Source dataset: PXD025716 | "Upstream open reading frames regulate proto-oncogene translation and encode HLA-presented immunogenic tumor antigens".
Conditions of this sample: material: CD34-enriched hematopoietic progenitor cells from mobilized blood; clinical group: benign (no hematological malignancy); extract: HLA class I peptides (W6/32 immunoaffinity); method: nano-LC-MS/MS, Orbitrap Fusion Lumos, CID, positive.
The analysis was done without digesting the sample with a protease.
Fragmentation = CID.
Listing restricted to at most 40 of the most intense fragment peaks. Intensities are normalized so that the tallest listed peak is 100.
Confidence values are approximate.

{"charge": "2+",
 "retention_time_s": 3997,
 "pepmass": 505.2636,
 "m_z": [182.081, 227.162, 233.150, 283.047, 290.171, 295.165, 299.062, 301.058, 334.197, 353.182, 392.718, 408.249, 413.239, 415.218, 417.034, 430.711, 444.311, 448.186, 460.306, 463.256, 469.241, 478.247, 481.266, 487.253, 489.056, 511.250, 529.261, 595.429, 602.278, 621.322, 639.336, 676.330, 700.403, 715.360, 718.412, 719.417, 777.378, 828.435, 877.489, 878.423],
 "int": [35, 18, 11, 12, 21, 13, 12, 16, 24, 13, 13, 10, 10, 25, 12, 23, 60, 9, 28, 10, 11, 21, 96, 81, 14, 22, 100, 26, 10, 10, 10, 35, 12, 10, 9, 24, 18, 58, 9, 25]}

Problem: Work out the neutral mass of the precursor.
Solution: 1008.513 Da, calculated as (m/z − 1.00728) × 2.

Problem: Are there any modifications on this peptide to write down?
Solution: No, nothing to report.

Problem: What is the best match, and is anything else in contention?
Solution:
- EQLGTFTTL (0.99)

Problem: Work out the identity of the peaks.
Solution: y2 (233.150) | y3 (334.197) | b3-H2O (353.182) | y4-H2O (463.256) | y4 (481.266) | b5-H2O (511.250) | b5 (529.261) | y6-H2O (621.322) | y6 (639.336) | b6 (676.330) | b7 (777.378) | b8 (878.423)

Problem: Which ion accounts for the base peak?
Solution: m/z 529.261: b5, the first 5 residues (EQLGT), charge 1+.

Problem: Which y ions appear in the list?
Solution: y2, y3, y4 and y6.

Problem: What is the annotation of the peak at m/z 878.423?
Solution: The ion b8 gives the peak at m/z 878.423; it corresponds to the first 8 residues (EQLGTFTT), charge 1+.

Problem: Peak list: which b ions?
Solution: b5, b6, b7 and b8.